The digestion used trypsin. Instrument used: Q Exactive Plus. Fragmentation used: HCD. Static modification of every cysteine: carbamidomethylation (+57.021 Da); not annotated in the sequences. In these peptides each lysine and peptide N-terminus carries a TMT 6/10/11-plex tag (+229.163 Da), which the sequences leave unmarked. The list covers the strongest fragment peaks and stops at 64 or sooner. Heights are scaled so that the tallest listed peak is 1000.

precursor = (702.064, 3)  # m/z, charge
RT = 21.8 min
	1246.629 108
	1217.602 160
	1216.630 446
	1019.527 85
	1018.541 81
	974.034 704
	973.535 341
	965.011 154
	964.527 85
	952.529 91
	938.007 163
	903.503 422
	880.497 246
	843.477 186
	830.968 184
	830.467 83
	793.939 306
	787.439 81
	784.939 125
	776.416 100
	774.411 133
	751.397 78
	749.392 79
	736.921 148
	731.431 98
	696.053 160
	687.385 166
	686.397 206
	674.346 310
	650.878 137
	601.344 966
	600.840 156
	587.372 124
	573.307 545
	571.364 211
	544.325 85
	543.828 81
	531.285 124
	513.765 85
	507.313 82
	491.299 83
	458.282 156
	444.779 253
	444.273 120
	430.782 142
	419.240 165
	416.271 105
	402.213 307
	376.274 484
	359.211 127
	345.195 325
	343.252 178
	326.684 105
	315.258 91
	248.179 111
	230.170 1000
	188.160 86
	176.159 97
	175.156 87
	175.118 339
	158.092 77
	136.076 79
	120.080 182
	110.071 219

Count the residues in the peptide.
15 residues.

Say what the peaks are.
120.080: F immonium, 158.092: y1-NH3, 175.118: y1, 230.170: cleaved tag, 345.195: b1, 402.213: y3-NH3, 416.271: a2, 419.240: y3, 444.779: b4^2, 543.828: b6^2, 544.325: b6^2 13C, 601.344: b7^2, 650.878: b8^2, 686.397: b9^2, 696.053: precursor-H2O^3, 736.921: b10^2, 784.939: b11-H2O^2, 787.439: y12^2, 793.939: b11^2, 830.968: y13^2, 843.477: b12^2, 880.497: y14^2, 903.503: y8, 1018.541: y9, 1216.630: y11

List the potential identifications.
DVSKPTDVATNVPFR [high, 99%]

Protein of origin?
WIZ zinc finger (WIZ, A0A8V0XKD4), residues 363 to 377.

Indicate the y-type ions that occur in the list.
y1, y3, y8, y9, y11, y12, y13 and y14.